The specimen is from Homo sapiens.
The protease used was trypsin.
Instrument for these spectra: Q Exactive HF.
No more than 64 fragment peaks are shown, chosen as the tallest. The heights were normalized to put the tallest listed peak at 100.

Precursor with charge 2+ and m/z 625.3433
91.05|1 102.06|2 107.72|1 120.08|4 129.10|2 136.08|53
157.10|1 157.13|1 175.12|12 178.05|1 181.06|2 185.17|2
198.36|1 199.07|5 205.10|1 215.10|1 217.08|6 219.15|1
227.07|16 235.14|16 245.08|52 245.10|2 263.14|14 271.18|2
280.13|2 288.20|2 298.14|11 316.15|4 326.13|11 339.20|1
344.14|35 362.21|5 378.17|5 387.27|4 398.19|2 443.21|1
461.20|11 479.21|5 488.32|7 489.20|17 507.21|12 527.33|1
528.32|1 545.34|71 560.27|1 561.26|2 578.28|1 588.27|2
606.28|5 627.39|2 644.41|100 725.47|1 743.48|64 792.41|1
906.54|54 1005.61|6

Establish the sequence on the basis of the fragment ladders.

Neutral mass 1248.672 Da (precursor m/z 625.3433, 2+).

The y series goes from the C-terminus, and its starting value is water plus a proton (19.018):
y1 175.12: +156.10 = R
y2 288.20: +113.08 = L/I
y3 387.27: +99.07 = V
y4 488.32: +101.05 = T
y5 545.34: +57.02 = G
y6 644.41: +99.07 = V
y7 743.48: +99.07 = V
y8 906.54: +163.06 = Y
y9 1005.61: +99.07 = V
Whole peptide (MH+) minus the last y ion: 244.07 = a gap that fits D + E, or M(+15.99) + P (order open)

b series, N-terminal residue first, counted from a proton (1.007):
b2 245.08: +244.07 = a gap that fits D + E, or M(+15.99) + P (order open)
b3 344.14: +99.06 = V
b4 507.21: +163.07 = Y
b5 606.28: +99.07 = V

Combined: {244.07}VYVVGTVLR. These steps give only the mass of each gap. Leu and Ile weigh the same, so both are written L.

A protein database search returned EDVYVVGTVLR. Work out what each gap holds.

244.07: ED, 244.070 by calculation
Calculated mass 1248.671 Da; observed 1248.672 Da.

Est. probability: 99%
Labelled peaks: [(102.06, "a1"), (129.10, "internal VG-CO"), (136.08, "immonium Y"), (157.10, "internal VG"), (175.12, "y1"), (215.10, "internal DV"), (217.08, "a2"), (227.07, "b2-H2O"), (235.14, "internal VY-CO"), (245.08, "b2"), (263.14, "internal VY"), (271.18, "y2-NH3"), (288.20, "y2"), (316.15, "a3"), (326.13, "b3-H2O"), (344.14, "b3"), (362.21, "internal VYV"), (378.17, "internal DVY"), (387.27, "y3"), (479.21, "a4"), (488.32, "y4"), (489.20, "b4-H2O"), (507.21, "b4"), (527.33, "y5-H2O"), (545.34, "y5"), (578.28, "a5"), (588.27, "b5-H2O"), (606.28, "b5"), (627.39, "y6-NH3"), (644.41, "y6"), (725.47, "y7-H2O"), (743.48, "y7"), (906.54, "y8"), (1005.61, "y9")]